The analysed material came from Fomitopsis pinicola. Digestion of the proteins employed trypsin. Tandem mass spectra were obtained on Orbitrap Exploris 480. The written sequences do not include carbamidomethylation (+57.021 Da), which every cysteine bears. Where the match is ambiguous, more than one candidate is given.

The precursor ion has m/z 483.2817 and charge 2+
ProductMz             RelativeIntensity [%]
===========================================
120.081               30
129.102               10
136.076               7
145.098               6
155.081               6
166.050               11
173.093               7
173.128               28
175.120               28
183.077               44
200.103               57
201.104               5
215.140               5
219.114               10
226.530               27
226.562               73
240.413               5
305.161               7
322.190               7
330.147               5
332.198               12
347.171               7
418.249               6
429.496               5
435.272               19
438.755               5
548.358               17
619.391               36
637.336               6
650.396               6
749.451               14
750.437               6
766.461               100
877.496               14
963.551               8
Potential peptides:
* AQFAILFR - almost certain
Modified residues: none | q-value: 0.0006 | Source protein: Mitochondrial aspartate-glutamate transporter AGC1 (FOMPIDRAFT_1022455, S8FQH4) | Residues whose order the peaks leave open: A1-Q2
Fragment ions: imm. F (120.08), y1 (175.12), b2-NH3 (183.08), b2 (200.10), b2 isotope (201.10), internal FA (219.11), y2-NH3 (305.16), y2 (322.19), b3-NH3 (330.15), internal FAI (332.20), b3 (347.17), y3-NH3 (418.25), y3 (435.27), y4 (548.36), y5 (619.39), y6 (766.46), y7-NH3 (877.50)